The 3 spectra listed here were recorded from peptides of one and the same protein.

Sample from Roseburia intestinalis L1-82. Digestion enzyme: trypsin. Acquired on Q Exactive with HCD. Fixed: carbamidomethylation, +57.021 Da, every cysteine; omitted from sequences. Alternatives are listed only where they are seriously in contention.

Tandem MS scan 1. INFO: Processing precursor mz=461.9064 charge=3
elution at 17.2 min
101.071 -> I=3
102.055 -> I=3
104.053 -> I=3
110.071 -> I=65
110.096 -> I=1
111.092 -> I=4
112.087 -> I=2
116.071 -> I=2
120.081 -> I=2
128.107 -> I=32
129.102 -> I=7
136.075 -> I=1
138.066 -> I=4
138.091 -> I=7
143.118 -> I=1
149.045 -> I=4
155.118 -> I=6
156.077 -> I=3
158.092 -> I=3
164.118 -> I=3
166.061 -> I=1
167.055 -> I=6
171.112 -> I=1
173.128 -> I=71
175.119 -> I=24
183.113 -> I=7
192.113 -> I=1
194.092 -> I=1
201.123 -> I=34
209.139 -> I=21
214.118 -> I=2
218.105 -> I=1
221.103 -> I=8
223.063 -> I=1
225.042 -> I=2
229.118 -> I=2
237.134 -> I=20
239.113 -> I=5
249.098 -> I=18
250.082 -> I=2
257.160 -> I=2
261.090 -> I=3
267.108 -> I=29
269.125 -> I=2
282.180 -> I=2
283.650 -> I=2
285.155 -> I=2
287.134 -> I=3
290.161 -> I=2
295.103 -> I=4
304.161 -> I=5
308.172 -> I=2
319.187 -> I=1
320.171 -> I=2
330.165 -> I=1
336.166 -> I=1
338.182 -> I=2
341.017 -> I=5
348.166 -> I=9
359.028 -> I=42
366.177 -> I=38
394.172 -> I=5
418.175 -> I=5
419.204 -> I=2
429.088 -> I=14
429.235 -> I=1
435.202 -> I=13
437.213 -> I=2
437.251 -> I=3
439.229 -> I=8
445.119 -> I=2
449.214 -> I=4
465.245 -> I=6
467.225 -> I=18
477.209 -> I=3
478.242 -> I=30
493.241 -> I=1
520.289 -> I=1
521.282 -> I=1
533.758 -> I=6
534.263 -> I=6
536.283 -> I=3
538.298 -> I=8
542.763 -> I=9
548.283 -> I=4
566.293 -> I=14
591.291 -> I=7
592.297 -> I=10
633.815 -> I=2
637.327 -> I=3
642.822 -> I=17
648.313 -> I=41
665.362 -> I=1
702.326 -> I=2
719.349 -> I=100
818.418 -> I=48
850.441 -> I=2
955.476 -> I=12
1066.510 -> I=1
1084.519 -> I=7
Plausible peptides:
- VTVEHVAGGVMER, 0.99
Matched peaks:
m/z 719.349: y7
m/z 173.128: a2
m/z 110.071: imm. H
m/z 818.418: y8
m/z 648.313: y6
m/z 366.177: internal VEH
m/z 201.123: b2
m/z 478.242: y9++
m/z 267.108: internal EH
m/z 175.119: y1
m/z 209.139: internal HV-CO
m/z 237.134: internal HV
m/z 467.225: internal TVEH
m/z 249.098: internal EH-H2O
m/z 642.822: y12++
m/z 566.293: b5
m/z 435.202: y3
m/z 955.476: y9
m/z 592.297: y11++
m/z 542.763: y10++
m/z 348.166: internal VEH-H2O
m/z 538.298: a5
m/z 591.291: y5
m/z 183.113: b2-H2O
m/z 1084.519: y10
m/z 534.263: y10-H2O++ isotope
m/z 465.245: internal VEHV
m/z 533.758: y10-H2O++
m/z 304.161: y2
m/z 418.175: y3-NH3
m/z 239.113: internal EH-CO
m/z 548.283: b5-H2O
m/z 104.053: imm. M
m/z 287.134: y2-NH3
m/z 102.055: imm. E
m/z 261.090: internal ME
m/z 158.092: y1-NH3
m/z 229.118: internal VE
m/z 850.441: b9
m/z 285.155: internal VAGG
m/z 308.172: internal HVA
m/z 112.087: imm. R-NH3
m/z 214.118: internal GGV
m/z 437.213: internal EHVA
m/z 633.815: y12-H2O++
m/z 283.650: b5++
m/z 282.180: b3-H2O
m/z 702.326: y7-NH3
m/z 330.165: internal TVE
m/z 143.118: internal VA-CO
m/z 218.105: y3++
m/z 429.235: b4
m/z 665.362: b6
m/z 1066.510: y10-H2O
m/z 171.112: internal VA

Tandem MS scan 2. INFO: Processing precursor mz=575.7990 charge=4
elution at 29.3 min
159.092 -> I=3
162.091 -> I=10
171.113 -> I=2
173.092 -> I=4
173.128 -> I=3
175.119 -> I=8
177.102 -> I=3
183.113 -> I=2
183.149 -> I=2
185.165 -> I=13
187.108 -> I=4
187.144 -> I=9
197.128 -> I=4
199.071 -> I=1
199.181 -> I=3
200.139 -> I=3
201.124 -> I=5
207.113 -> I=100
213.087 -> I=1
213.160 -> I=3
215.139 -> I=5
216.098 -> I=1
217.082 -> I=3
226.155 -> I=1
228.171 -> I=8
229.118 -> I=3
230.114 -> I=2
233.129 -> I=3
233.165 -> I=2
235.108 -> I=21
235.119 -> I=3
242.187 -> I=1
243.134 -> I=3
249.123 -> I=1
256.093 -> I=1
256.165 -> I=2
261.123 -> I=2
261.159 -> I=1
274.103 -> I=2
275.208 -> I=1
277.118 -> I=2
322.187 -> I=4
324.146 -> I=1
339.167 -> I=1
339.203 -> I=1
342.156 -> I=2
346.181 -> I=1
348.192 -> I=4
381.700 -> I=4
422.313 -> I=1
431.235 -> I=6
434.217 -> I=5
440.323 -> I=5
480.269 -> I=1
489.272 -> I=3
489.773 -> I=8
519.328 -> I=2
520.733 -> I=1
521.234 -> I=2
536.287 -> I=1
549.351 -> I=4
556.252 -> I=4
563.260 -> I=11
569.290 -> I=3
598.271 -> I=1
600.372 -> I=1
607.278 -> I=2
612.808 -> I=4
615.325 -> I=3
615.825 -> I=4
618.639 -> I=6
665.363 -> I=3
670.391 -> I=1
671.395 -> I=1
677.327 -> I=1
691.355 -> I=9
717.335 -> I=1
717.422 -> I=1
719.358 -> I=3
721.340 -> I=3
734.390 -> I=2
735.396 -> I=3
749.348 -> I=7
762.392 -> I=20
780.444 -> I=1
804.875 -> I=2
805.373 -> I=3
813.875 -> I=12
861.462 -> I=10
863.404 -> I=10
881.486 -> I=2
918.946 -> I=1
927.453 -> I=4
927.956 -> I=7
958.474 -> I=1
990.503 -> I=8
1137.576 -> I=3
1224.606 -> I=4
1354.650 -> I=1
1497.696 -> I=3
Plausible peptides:
- SFLVKVEGSESFEVAKECVR, 0.99
Matched peaks:
m/z 207.113: a2
m/z 235.108: b2
m/z 762.392: y6
m/z 185.165: internal LV-CO
m/z 813.875: y14++
m/z 563.260: y4
m/z 861.462: y7
m/z 863.404: y15++
m/z 691.355: y5
m/z 228.171: internal VK
m/z 990.503: y8
m/z 175.119: y1
m/z 749.348: y13++
m/z 927.956: y16++ isotope
m/z 618.639: y16+++
m/z 431.235: y7++
m/z 440.323: internal LVKV
m/z 434.217: y3
m/z 201.124: internal VE-CO
m/z 381.700: y6++
m/z 927.453: y16++
m/z 1224.606: y10
m/z 348.192: b3
m/z 612.808: y10++
m/z 569.290: y9++
m/z 805.373: y14-H2O++ isotope
m/z 229.118: internal VE
m/z 217.082: internal SE
m/z 1137.576: y9
m/z 1497.696: y13
m/z 200.139: internal AK
m/z 213.160: internal LV
m/z 804.875: y14-H2O++
m/z 277.118: internal FE
m/z 233.165: internal FL-CO
m/z 274.103: internal EGS
m/z 171.113: internal VA
m/z 199.071: internal SE-H2O
m/z 249.123: internal FE-CO
m/z 256.093: internal EGS-H2O
m/z 261.159: internal FL
m/z 918.946: y16-NH3++
m/z 346.181: y5++
m/z 677.327: y11++

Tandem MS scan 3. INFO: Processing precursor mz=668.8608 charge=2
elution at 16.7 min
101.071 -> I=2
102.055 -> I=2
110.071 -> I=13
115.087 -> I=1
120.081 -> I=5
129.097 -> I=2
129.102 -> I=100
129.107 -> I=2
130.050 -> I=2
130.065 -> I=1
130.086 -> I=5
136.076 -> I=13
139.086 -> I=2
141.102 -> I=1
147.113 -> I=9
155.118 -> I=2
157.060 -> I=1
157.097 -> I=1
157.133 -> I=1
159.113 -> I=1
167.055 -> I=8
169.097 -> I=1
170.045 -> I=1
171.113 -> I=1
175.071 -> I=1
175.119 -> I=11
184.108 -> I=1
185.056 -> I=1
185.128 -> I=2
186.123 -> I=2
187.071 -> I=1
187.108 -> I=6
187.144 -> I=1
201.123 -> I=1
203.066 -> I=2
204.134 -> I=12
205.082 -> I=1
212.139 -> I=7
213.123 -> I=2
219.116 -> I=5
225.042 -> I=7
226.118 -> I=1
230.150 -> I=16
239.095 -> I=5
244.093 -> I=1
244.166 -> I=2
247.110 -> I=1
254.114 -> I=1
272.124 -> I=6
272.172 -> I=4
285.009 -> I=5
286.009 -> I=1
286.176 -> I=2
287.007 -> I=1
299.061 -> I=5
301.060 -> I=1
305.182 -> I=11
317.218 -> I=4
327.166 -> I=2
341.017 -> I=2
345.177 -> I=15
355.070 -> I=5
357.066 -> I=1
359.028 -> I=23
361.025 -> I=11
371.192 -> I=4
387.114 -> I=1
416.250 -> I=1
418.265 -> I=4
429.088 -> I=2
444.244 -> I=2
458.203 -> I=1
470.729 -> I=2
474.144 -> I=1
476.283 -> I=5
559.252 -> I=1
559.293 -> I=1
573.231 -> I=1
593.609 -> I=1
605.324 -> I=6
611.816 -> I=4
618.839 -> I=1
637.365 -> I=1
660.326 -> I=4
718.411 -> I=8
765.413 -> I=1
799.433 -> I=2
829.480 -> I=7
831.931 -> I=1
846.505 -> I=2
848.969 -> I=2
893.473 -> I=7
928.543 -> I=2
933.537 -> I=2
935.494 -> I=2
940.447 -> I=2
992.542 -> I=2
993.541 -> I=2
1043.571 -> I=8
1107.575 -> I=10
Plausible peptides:
- TKDVGATM[Oxidation]VITGK, 0.99
Matched peaks:
m/z 129.102: y1-H2O
m/z 230.150: b2
m/z 345.177: b3
m/z 204.134: y2
m/z 305.182: y3
m/z 1107.575: y11
m/z 147.113: y1
m/z 1043.571: y11-CH4SO
m/z 212.139: b2-H2O
m/z 893.473: y9
m/z 829.480: y9-CH4SO
m/z 187.108: y2-NH3
m/z 272.124: internal DVG
m/z 130.086: y1-NH3
m/z 418.265: y4
m/z 327.166: b3-H2O
m/z 928.543: y10-CH4SO
m/z 186.123: y2-H2O
m/z 993.541: y10 isotope
m/z 444.244: b4
m/z 992.542: y10
m/z 213.123: b2-NH3
m/z 765.413: y7
m/z 416.250: a4

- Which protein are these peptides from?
  Membrane-associated protease 1 (RIL182_02785, C7GEE9).

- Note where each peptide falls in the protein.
  SFLVKVEGSESFEVAKECVR (2-21), TKDVGATMVITGK (37-49), VTVEHVAGGVMER (82-94).

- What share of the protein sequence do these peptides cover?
  They account for 46 of the protein's 141 residues (33%).